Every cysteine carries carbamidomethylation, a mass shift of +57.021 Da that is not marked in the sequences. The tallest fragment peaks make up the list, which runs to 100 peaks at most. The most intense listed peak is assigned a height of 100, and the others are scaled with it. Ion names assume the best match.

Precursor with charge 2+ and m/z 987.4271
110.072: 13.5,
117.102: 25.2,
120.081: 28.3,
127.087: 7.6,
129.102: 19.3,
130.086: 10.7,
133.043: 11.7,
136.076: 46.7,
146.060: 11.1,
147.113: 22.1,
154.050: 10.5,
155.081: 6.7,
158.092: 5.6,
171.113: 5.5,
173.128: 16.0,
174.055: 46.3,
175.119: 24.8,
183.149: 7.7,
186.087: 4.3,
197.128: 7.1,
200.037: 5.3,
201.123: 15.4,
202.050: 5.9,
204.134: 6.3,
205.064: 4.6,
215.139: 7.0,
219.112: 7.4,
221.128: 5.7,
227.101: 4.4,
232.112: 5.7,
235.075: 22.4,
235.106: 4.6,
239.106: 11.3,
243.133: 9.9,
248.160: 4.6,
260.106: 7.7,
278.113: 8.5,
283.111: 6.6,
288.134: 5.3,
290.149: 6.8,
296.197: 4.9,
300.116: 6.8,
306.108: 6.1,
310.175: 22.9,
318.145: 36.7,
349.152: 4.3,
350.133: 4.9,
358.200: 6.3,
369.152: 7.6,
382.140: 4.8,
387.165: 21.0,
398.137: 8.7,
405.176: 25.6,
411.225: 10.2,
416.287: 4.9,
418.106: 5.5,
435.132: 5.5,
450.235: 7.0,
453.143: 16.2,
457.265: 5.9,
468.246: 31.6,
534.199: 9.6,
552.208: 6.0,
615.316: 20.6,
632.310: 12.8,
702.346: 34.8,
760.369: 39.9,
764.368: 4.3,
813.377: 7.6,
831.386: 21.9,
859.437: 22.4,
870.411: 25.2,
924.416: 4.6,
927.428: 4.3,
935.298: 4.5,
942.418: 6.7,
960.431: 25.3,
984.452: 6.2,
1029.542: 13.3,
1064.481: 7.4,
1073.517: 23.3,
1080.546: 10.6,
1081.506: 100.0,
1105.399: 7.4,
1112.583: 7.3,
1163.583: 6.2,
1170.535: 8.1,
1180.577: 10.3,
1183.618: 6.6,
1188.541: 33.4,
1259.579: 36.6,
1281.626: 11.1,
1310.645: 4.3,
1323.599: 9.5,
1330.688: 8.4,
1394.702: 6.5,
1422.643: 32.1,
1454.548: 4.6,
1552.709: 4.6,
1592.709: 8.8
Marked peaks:
- y1, 147.113
- y2, 310.175
- y3, 411.225
- y4, 468.246
- y5, 615.316
- y6, 702.346
- y7, 831.386
- y8, 960.431
- y9, 1073.517
- y10, 1188.541
- y11, 1259.579
- y12, 1422.643
- b2, 318.145
- b3, 405.176
- b4, 552.208
- y1-H2O, 129.102
- y1-NH3, 130.086
- y4-H2O, 450.235
- y7-H2O, 813.377
- y8-H2O, 942.418
- y10-H2O, 1170.535
- y14-CH4SO, 1592.709
- b3-H2O, 387.165
- b4-H2O, 534.199
- a2, 290.149
- YAD internal, 350.133
- SM[Oxidation]Y internal, 398.137
- W[Dioxidation]SM[Oxidation]-H2O internal, 435.132
- W[Dioxidation]SM[Oxidation] internal, 453.143
- imm. F, 120.081
- imm. Y, 136.076
Suggested sequence: VW[Dioxidation]SM[Oxidation]YADLEESFGTYK
Probability correct: 90%
Mods: dioxidation on W2 and oxidation on M4
Chemical formula: C89H124N18O31S
Matched intensity: 44%
Backbone bonds with an ion: 14 of 15
Observed mass: 1972.840 Da
Residues the ladder does not order: V1-W2

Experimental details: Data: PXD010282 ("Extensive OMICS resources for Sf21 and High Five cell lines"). The study's record names Spodoptera frugiperda and Trichoplusia ni. Sample conditions: strain: Sf21; material: cells; extract: tryptic peptides, high pH reversed-phase prefractionated; method: MaxQuant Andromeda peak list, HCD FTMS. The digesting enzyme was trypsin. Charge deconvolution was applied to those fragments whose charge was readable.